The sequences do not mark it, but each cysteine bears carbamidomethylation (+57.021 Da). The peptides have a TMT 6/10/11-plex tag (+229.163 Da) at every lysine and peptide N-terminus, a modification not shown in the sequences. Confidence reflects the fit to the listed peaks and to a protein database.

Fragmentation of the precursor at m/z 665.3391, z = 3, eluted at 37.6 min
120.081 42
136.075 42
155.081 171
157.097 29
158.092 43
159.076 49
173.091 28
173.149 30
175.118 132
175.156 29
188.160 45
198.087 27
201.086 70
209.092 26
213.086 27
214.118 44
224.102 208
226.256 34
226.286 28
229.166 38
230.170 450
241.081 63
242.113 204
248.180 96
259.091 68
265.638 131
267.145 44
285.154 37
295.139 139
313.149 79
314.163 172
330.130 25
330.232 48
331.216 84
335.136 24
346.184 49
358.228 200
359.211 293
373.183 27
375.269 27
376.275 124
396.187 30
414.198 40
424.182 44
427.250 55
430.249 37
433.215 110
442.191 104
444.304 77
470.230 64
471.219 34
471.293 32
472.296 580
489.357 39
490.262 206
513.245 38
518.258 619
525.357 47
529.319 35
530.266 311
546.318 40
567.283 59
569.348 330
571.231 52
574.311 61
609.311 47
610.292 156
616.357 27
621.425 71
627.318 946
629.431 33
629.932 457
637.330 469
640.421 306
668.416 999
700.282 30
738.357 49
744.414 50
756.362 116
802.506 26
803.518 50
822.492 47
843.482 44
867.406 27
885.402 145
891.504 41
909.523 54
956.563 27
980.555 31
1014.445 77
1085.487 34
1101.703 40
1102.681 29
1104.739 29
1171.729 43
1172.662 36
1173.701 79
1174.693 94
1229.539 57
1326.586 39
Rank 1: ELPVPGSAEEEPPSGGGR
Probability: 99%
Modifications: only the fixed ones
Explained intensity: 62%
Cleavages seen: 15 of 17
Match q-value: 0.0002
Protein match: Intron Large complex component GCFC2 (GCFC2, P16383)
Protein positions: 34-51
Organism: Homo sapiens
Order taken from the database: none
Assigned peaks: y1 175.12 | y4 346.18 | y5 433.22 | y6 530.27 | y6²⁺ 265.64 | y7 627.32 | y7²⁺ 314.16 | y8 756.36 | y9 885.40 | y10 1014.45 | y11 1085.49 | y13 1229.54 | y14 1326.59 | b1 359.21 | b2 472.30 | b3 569.35 | b4 668.42 | b6 822.49 | b7 909.52 | b8 980.56 | y1-NH3 158.09 | y6-NH3 513.25 | y7-H2O 609.31 | y7-NH3 610.29 | y8-H2O 738.36 | b7-H2O 891.50 | a1 331.22 | a2 444.30 | a4 640.42 | int. PG 155.08 | int. SA 159.08 | int. AE-CO 173.09 | int. AE 201.09 | int. PGS-H2O 224.10 | int. EE-H2O 241.08 | int. PGS 242.11 | int. EE 259.09 | int. PGSA 313.15 | int. AEE 330.13 | int. PPSGG 396.19 | int. PGSAE 442.19 | int. PGSAEE 571.23 | cleaved tag 230.17

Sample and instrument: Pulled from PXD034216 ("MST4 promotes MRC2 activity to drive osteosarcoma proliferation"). The biological source of the sample is Homo sapiens. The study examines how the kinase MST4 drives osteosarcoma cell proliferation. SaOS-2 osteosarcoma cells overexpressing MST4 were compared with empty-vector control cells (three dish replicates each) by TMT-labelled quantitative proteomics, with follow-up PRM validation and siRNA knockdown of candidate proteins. Conditions of this sample: strain: SaOS-2; material: osteosarcoma cells; tmt mix: MST4 overexpression and empty vector control, three replicates each. Cleaved with trypsin. Measured on Orbitrap Fusion (HCD).